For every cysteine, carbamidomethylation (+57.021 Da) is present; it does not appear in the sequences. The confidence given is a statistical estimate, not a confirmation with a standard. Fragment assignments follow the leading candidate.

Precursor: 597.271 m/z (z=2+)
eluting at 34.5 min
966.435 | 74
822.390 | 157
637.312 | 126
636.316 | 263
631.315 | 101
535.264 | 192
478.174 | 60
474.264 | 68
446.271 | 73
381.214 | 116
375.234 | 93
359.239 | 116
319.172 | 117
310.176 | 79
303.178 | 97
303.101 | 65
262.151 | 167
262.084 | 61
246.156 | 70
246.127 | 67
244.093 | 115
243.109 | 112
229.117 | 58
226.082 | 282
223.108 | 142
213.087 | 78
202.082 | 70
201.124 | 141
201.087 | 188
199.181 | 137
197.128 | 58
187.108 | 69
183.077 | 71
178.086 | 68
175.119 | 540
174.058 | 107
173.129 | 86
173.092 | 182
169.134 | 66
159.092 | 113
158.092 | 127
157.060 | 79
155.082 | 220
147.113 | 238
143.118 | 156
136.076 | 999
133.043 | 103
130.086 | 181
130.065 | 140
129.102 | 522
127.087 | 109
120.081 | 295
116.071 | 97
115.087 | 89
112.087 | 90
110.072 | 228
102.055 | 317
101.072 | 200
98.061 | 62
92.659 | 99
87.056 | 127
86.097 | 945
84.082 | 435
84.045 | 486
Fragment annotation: {"175.12": "y1+", "262.15": "y2+", "375.23": "y3+", "535.26": "y4+", "636.32": "y5+", "822.39": "y6+", "244.09": "b2+", "158.09": "y1-NH3+", "226.08": "b2-H2O+", "102.06": "a1+", "84.05": "imm(E-H2O)", "86.10": "imm(L/I)", "87.06": "imm(N)", "101.07": "imm(Q)", "112.09": "imm(R-NH3)", "133.04": "imm(C(cam))", "159.09": "imm(W)"}
Best match: ENQWTCISR, 99%
Formula: C49H76N16O17S; Theoretical neutral mass: 1192.5295 Da; Intensity explained: 39%; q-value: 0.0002; Protein: Muskelin (MKLN1, Q9UL63); Location: 307-315; Order not fixed by the main ion series: E1-N2

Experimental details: The sample originates from Homo sapiens. Conditions of this sample: strain: MO3.13 oligodendroglial cell line; material: cells; treatment: untreated control; medium: DMEM high glucose with 10% FBS. The proteins were cleaved with trypsin. Note that the data were acquired on Q Exactive with HCD fragmentation.